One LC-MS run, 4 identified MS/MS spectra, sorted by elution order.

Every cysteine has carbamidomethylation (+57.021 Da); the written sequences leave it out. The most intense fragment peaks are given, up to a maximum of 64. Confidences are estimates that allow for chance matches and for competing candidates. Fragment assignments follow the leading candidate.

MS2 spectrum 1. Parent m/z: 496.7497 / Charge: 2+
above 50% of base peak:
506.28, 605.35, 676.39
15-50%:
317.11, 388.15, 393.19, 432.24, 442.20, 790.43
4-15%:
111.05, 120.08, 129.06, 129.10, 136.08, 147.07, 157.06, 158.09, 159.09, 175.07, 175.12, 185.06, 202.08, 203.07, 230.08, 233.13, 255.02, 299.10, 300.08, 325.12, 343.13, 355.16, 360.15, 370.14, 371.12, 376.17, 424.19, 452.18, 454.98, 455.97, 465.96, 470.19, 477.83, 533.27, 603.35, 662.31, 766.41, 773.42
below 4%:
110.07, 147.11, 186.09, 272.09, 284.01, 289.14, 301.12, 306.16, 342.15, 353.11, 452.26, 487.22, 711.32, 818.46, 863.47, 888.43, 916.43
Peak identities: 175.12 y1 +R, 306.16 y2 +M, 393.19 y3 +S, 506.28 y4 +I, 605.35 y5 +V, 676.39 y6 +A, 790.43 y7 +N, 203.07 b2 +SN[Deamidated], 317.11 b3 +N, 388.15 b4 +A, 487.22 b5 +V, 158.09 y1-NH3, 289.14 y2-NH3, 376.17 y3-NH3, 888.43 y8-NH3, 185.06 b2-H2O, 299.10 b3-H2O, 300.08 b3-NH3, 370.14 b4-H2O, 371.12 b4-NH3, 470.19 b5-NH3, 175.07 a2, 360.15 a4, 186.09 internal-NA, 202.08 internal-N[Deamidated]N-CO, 230.08 internal-N[Deamidated]N, 301.12 internal-N[Deamidated]NA
Best candidate: SN[Deamidated]NAVISMR 0.99
Intensity explained: 67%
Protein: G protein-activated inward rectifier potassium channel 4 (KCNJ5, P48544)
Location: 203-211

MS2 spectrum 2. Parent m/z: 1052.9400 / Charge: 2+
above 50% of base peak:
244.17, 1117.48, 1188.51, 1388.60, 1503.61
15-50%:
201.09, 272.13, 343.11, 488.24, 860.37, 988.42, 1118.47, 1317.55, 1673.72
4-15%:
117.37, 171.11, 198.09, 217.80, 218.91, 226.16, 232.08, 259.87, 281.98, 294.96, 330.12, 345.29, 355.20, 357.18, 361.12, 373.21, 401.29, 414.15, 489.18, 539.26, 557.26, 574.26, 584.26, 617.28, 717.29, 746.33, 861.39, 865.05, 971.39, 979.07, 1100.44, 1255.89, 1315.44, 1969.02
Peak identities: 244.17 y2 +PK, 373.21 y3 +E, 488.24 y4 +D, 617.28 y5 +E, 746.33 y6 +E, 860.37 y7 +N, 1117.48 y9 +EQ, 1188.51 y10 +A, 1317.55 y11 +E, 1388.60 y12 +A, 1503.61 y13 +D, 1673.72 y15 +GL, 232.08 b2 +CA, 361.12 b3 +E, 489.18 b5 +AG, 717.29 b7 +LD, 988.42 b10 +AEA, 226.16 y2-H2O, 355.20 y3-H2O, 971.39 y8-NH3, 1100.44 y9-NH3, 343.11 b3-H2O, 414.15 b4-H2O, 584.26 b6-H2O, 171.11 internal-GL, 201.09 internal-AE, 272.13 internal-AEA, 357.18 internal-AGLD
Best candidate: CAEAGLDAEAEQNEEDEPK 0.99
Intensity explained: 80%
Protein: G protein-activated inward rectifier potassium channel 4 (KCNJ5, P48544)
Location: 389-407

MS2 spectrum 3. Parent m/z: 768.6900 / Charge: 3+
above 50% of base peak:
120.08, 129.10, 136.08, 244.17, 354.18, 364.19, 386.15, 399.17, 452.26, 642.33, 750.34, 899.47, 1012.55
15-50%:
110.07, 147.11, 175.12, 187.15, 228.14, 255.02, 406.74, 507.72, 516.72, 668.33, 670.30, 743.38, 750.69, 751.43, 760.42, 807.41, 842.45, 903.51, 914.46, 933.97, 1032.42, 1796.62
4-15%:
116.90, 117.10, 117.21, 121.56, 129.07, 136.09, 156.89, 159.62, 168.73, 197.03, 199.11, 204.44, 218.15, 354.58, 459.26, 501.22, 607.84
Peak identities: 147.11 y1 +K, 244.17 y2 +P, 642.33 y5 +PWD, 743.38 y6 +T, 842.45 y7 +V, 899.47 y8 +G, 1012.55 y9 +I, 1032.42 b9, 516.72 b9(2+), 129.10 y1-H2O, 507.72 b9-H2O(2+), 399.17 internal-PWD
Best candidate: DSRNAMNQDMEIGVTPWDPK 0.90
Intensity explained: 37%
Protein: G protein-activated inward rectifier potassium channel 4 (KCNJ5, P48544)
Location: 4-23

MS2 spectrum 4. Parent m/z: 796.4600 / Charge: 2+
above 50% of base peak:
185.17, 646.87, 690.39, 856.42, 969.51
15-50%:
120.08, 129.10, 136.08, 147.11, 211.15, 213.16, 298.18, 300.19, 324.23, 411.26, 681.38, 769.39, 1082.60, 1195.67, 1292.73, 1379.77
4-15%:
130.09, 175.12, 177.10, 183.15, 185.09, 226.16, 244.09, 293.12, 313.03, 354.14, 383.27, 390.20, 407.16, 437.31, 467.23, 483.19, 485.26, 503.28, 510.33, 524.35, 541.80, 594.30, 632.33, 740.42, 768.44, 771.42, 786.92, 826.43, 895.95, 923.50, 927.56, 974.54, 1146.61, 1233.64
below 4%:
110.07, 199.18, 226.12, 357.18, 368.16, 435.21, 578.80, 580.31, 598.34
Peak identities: 147.11 y1 +K, 390.20 y3 +NQ[Deamidated], 503.28 y4 +I, 632.33 y5 +E, 769.39 y6 +H, 856.42 y7 +S, 969.51 y8 +I, 485.26 y8(2+), 1082.60 y9 +I, 541.80 y9(2+), 1195.67 y10 +L, 598.34 y10(2+), 1292.73 y11 +P, 646.87 y11(2+), 1379.77 y12 +S, 690.39 y12(2+), 213.16 b2 +LV, 300.19 b3 +S, 510.33 b5 +PL, 129.10 y1-H2O, 130.09 y1-NH3, 681.38 y12-H2O(2+), 185.17 a2, 183.15 internal-PL-CO, 185.09 internal-SP, 211.15 internal-PL, 244.09 internal-NQ[Deamidated], 298.18 internal-SPL, 324.23 internal-PLI, 354.14 internal-SHE, 357.18 internal-EIN, 411.26 internal-SPLI, 437.31 internal-PLII, 467.23 internal-ISHE, 110.07 H immonium
Best candidate: LVSPLIISHEINQ[Deamidated]K 0.95
Intensity explained: 82%
Protein: G protein-activated inward rectifier potassium channel 4 (KCNJ5, P48544)
Location: 270-283

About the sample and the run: The sample was obtained from Homo sapiens. Fragmentation | HCD.